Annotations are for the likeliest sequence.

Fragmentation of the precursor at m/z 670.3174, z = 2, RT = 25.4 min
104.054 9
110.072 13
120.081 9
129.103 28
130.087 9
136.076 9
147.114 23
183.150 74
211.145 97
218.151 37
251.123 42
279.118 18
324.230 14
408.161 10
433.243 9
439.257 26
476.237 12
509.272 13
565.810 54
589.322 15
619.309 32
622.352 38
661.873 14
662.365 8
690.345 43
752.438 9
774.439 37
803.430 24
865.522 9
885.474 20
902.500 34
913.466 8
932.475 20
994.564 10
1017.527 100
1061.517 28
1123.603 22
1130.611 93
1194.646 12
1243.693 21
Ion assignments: 147.11 y_1 +K, 218.15 y_2 +A, 433.24 y_5 +TGG, 619.31 y_7 +GE, 690.35 y_8 +A, 803.43 y_9 +L, 932.48 y_10 +E, 1061.52 y_11 +E, 279.12 b_2 +MF, 408.16 b_3 +E, 129.10 y_1-18, 130.09 y_1-17, 251.12 a_2, 104.05 M immonium, 120.08 F immonium
Leading candidate: MFEELAGETGGAK
Estimated probability: 99%
Mods: none
Molecular formula: C57H90N14O21S
Error: +5.7 ppm
Intensity explained: 31%
Bond coverage: 8 of 12
Measured neutral mass: 1338.620 Da
Order taken from the database: M1-F2, G7-E8, T9-G11

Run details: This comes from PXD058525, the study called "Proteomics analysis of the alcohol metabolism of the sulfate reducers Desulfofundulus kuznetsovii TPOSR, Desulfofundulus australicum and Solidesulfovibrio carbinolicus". Experimental condition: material: cells; genotype: wild type; treatment: electron donor: methanol; dose: 20 mM; medium: sulfate basal medium with cobalt and vitamin B12; time: mid-exponential phase. Cleaved with trypsin. Spectra were recorded on Orbitrap Exploris 480 using HCD fragmentation.